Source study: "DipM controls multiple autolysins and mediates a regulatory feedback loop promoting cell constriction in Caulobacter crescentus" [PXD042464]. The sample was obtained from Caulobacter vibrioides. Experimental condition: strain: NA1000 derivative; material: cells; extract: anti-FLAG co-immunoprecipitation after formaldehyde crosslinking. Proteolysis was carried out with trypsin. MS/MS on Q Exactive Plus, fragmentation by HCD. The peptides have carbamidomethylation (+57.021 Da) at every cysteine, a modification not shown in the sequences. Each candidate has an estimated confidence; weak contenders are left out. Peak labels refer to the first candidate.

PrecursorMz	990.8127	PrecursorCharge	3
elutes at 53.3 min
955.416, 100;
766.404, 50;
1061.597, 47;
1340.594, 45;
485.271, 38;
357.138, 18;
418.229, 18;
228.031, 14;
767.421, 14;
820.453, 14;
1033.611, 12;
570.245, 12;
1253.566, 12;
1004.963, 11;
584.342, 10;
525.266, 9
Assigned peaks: [(418.229, "y4"), (1253.566, "y11"), (1340.594, "y12 +S"), (955.416, "y19^2"), (1004.963, "y20^2 +V"), (525.266, "b5"), (766.404, "b8 +AGI"), (1061.597, "b11 +PVV"), (357.138, "PGSD internal")]
Possible identities:
- (pyro)-QAVKDAGIPVVPGSDGGVSTEEEAFEAAEK (0.60)
- another sequence or form (0.40)
Measured neutral mass: 2969.416 Da